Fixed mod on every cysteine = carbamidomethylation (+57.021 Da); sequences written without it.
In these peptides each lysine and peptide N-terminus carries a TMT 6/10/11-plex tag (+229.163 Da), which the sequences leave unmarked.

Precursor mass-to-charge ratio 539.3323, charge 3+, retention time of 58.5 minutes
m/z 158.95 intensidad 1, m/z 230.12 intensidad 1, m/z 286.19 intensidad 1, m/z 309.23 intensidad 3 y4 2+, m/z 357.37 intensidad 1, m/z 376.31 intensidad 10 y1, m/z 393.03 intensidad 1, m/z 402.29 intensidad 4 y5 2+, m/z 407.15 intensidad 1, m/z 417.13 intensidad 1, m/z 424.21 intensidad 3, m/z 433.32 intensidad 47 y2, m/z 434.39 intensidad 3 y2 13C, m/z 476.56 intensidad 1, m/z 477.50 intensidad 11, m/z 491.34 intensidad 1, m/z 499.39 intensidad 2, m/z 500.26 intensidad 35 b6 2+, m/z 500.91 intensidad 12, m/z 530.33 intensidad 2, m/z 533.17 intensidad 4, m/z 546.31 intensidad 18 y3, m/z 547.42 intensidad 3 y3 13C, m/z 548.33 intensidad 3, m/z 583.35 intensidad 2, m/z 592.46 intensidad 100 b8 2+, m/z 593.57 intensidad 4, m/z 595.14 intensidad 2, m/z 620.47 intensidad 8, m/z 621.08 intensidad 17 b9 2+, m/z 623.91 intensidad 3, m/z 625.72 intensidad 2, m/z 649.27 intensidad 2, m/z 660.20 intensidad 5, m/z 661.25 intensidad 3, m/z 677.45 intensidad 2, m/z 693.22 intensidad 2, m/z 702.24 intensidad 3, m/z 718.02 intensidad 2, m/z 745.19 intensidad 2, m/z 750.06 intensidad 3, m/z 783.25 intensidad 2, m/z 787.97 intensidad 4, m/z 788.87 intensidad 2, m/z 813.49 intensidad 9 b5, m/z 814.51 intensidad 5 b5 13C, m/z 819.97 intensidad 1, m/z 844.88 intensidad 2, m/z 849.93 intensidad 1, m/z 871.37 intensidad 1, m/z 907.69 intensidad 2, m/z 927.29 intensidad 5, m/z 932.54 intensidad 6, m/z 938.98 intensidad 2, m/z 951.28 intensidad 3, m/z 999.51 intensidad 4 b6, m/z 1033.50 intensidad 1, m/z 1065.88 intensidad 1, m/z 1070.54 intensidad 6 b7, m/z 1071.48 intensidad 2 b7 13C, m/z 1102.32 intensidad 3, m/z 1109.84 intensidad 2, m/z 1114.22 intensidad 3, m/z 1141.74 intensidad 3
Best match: LEELVWAIGK, probability 0.99
Elemental formula: C71[13C]8H128N14[15N]2O19
Theoretical neutral mass: 1614.9751 Da
Precursor error: -0.0 ppm
Intensity explained: 66%
Bonds covered: 5 of 9
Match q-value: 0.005
Protein: DIS3-like exonuclease 1 (DIS3L, Q8TF46)
Protein positions: 622-631

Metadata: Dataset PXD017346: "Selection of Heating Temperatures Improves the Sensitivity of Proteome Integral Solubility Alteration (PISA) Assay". Sample from Homo sapiens. Experimental condition: material: cell line lysate. Digestion of the proteins employed trypsin. MS2 spectra: CID, acquired on Orbitrap Fusion. The fragment scans are low resolution (about ±0.5 m/z).